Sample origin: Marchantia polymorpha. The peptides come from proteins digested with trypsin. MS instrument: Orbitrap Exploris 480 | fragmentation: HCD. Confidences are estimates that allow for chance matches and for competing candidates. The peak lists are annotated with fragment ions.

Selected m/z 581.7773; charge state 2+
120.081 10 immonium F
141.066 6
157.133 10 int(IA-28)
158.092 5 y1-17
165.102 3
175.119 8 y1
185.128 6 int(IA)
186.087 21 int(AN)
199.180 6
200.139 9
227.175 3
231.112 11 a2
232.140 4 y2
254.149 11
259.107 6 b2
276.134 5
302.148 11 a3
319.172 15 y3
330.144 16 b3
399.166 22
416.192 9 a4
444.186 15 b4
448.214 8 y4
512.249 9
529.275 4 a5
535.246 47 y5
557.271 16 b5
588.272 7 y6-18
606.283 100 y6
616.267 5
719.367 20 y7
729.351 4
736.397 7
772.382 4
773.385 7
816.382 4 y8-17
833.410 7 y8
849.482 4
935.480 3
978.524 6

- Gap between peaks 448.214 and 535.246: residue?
  The match is serine (S): gap 87.032, residue mass 87.032.

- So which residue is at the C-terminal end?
  R, arginine.

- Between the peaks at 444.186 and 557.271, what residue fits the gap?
  A difference of 113.085 is observed; it matches leucine or isoleucine (L/I), residue mass 113.084.

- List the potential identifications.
  - (pyro)-QFANIASESGR (confidence 0.99)

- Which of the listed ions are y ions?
  y1, y2, y3, y4, y5, y6, y7 and y8.